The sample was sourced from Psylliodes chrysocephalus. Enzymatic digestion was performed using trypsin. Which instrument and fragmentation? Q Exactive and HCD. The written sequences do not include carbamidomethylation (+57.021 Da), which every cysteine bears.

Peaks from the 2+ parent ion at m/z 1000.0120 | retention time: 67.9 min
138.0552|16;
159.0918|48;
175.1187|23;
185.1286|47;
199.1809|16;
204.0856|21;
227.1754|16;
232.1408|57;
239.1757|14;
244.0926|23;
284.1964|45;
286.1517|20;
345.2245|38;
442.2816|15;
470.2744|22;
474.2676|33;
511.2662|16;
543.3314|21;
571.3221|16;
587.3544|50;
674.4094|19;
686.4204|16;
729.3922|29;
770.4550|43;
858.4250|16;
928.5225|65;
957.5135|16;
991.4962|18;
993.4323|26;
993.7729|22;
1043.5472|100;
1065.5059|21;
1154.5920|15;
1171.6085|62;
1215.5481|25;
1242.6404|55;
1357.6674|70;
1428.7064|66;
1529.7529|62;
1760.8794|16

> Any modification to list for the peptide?
The answer is yes: deamidation on N10.

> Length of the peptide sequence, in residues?
Number of residues: 19.

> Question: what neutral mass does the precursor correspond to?
Subtract 1.00728 from the m/z and multiply the result by 2: 1998.009 Da.

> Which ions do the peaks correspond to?
mz,ion
159.0918,imm(W)
175.1187,y1
185.1286,b2
232.1408,y2
244.0926,QN[Deamidated] internal
284.1964,b3
345.2245,y3
442.2816,a4
470.2744,b4
474.2676,y4
543.3314,a5
571.3221,b5
587.3544,y5
686.4204,y6
858.4250,y16^2
928.5225,y9
991.4962,prec-17^2
1043.5472,y10
1154.5920,y11-17
1171.6085,y11
1242.6404,y12
1357.6674,y13
1428.7064,y14
1529.7529,y15

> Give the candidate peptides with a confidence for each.
IAVWTADAQN[Deamidated]GNAVLEIGR
Probability correct: 0.99

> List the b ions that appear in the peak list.
b2, b3, b4 and b5.